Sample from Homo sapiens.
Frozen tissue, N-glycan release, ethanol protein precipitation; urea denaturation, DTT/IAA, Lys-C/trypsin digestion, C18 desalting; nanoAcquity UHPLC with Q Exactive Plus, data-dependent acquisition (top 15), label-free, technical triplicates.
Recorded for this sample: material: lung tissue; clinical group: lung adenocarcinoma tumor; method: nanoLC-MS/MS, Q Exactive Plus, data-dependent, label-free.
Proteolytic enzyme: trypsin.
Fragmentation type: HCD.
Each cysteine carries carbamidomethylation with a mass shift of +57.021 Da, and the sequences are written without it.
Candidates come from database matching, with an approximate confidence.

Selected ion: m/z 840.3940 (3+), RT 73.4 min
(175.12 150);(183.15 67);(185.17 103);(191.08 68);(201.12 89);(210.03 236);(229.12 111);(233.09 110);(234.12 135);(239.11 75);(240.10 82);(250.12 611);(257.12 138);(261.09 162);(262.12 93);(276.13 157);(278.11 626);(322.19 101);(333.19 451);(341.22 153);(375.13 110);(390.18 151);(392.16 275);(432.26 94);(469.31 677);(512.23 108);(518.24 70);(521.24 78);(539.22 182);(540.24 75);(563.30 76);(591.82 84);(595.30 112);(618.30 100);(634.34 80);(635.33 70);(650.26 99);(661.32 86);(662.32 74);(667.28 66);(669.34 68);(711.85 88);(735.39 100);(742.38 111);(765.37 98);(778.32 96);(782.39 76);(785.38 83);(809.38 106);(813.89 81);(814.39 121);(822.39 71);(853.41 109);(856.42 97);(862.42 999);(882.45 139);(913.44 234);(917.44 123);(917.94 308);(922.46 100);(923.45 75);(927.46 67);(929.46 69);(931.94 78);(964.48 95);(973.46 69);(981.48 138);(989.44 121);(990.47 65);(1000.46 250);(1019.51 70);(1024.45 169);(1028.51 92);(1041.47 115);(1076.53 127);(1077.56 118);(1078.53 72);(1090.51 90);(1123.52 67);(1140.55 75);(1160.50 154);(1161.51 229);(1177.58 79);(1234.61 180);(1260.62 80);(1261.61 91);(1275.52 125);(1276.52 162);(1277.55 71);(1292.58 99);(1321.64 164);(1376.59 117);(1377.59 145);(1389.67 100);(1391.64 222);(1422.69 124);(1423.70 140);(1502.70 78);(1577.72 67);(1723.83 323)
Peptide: NYNFQQPGFTSGTGHFTAMVWK picked at isotope +1
Match probability: 90%
Share of listed intensity explained: 51%; Taxon: Homo sapiens; Residues the ladder does not order: N1-Y2, W21-K22
What each peak is:
234.12 → internal NF-28
250.12 → a_2
257.12 → internal QQ
261.09 → b_2-17
262.12 → internal NF
276.13 → internal FQ
278.11 → b_2
333.19 → y_2
375.13 → b_3-17
390.18 → internal NFQ
392.16 → b_3
432.26 → y_3
518.24 → internal NFQQ
539.22 → b_4
563.30 → y_4
634.34 → y_5
650.26 → b_5-17
661.32 → y_12(2+)
667.28 → b_5
711.85 → y_13(2+)
735.39 → y_6
778.32 → b_6-17
785.38 → y_14(2+)
813.89 → y_15(2+)
814.39 → y_15(2+) isotope
853.41 → y_16-18(2+)
862.42 → y_16(2+)
882.45 → y_7
917.44 → y_17-18(2+)
917.94 → y_17-17(2+)
981.48 → y_18-18(2+)
990.47 → y_18(2+)
1019.51 → y_8
1076.53 → y_9
1177.58 → y_10
1234.61 → y_11
1321.64 → y_12
1422.69 → y_13
1423.70 → y_13 isotope
1723.83 → y_16